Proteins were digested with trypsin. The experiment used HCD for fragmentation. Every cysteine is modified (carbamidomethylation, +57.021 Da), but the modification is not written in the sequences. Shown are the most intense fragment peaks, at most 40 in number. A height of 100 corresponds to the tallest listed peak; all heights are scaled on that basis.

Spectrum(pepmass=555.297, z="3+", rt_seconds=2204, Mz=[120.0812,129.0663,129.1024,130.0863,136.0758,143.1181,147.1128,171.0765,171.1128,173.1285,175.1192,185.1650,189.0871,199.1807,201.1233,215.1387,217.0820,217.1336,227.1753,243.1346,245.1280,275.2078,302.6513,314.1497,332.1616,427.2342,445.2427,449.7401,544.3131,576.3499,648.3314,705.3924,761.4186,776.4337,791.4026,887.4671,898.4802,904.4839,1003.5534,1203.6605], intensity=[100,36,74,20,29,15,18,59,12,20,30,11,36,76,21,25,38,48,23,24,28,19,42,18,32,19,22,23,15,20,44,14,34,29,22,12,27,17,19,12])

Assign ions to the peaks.
mz,ion
147.1128,y1
275.2078,y2
576.3499,y5
705.3924,y6
776.4337,y7
904.4839,y8
1003.5534,y9
1203.6605,y11
217.0820,b2
129.1024,y1-H2O
130.0863,y1-NH3
887.4671,y8-NH3
189.0871,a2
314.1497,int(PFS-H2O)
332.1616,int(PFS)
445.2427,int(PFSI)
544.3131,int(PFSIV)
120.0812,immonium F

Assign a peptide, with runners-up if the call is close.
TDPFSIVQAEAMVKK - near certain

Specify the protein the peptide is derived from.
Expressed conserved protein (EmuJ_000865700, A0A068YFR0), residues 36 to 50.

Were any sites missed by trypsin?
1: after K14.

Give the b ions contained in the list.
b2.